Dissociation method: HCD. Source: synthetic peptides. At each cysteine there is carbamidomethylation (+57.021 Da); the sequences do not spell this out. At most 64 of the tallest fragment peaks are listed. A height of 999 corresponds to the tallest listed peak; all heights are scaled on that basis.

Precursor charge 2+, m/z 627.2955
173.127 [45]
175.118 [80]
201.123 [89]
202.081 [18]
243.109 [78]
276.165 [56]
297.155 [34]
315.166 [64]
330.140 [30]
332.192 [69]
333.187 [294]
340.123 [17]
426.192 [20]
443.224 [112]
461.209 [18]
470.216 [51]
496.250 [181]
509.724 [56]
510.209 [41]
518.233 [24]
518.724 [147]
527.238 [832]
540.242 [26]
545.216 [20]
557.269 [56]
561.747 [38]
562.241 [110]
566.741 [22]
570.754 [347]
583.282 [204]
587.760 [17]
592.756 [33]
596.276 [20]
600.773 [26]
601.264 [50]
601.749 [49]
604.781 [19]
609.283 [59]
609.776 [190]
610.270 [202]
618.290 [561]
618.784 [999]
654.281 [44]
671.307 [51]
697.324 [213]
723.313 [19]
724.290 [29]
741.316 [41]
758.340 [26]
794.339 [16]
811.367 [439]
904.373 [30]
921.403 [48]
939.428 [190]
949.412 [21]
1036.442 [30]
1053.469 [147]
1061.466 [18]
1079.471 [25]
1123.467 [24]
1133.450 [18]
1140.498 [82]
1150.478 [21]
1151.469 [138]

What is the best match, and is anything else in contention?
* LSNQNNSYGTR [0.99]

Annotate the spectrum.
  173.127 a2
  175.118 y1
  201.123 b2
  202.081 internal-SN
  243.109 internal-NQ
  276.165 y2
  297.155 b3-H2O
  315.166 b3
  330.140 internal-SNQ
  333.187 y3
  443.224 b4
  461.209 y8-H2O++
  470.216 y8++
  496.250 y4
  518.233 y9-H2O++
  518.724 y9-NH3++
  527.238 y9++
  540.242 b5-NH3
  557.269 b5
  561.747 y10-H2O++
  562.241 y10-NH3++
  570.754 y10++
  583.282 y5
  618.290 parent-H2O++
  618.784 parent-NH3++
  654.281 b6-NH3
  671.307 b6
  697.324 y6
  741.316 b7-NH3
  758.340 b7
  794.339 y7-NH3
  811.367 y7
  904.373 b8-NH3
  921.403 b8
  939.428 y8
  1036.442 y9-NH3
  1053.469 y9
  1061.466 b10-H2O
  1079.471 b10
  1123.467 y10-NH3
  1140.498 y10

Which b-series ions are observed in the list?
b2, b3, b4, b5, b6, b7, b8 and b10.

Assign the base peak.
m/z 618.784 is labelled parent-NH3++, which refers to the whole peptide after loss of ammonia.

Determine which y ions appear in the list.
y1, y2, y3, y4, y5, y6, y7, y8, y9 and y10.